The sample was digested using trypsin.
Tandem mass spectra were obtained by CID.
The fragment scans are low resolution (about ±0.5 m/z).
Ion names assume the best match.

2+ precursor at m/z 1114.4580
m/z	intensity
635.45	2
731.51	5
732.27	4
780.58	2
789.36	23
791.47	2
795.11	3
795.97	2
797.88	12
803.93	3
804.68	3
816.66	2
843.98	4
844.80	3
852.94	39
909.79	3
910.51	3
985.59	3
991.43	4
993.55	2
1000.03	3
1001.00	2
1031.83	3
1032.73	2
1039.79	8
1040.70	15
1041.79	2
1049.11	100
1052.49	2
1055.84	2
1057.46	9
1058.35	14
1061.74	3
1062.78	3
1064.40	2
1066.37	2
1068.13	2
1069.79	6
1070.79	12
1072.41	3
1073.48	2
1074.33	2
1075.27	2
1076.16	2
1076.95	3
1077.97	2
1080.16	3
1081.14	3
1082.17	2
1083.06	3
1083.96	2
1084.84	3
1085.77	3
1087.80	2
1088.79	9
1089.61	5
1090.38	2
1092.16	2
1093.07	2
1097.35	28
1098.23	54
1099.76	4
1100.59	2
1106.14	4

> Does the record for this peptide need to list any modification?
None to report.

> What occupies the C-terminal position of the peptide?
Asparagine [N].

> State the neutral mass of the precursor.
It is 2226.901 Da, since (m/z − 1.00728) × 2 gives that value.

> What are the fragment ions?
mz,ion
1057.46,y18^2
1098.23,b10

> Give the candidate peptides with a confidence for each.
- NQGGYDRYSGGNYRDNYDN	very strong

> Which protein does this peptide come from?
RNA-binding protein 3 (RBM3, P98179), residues 139 to 157.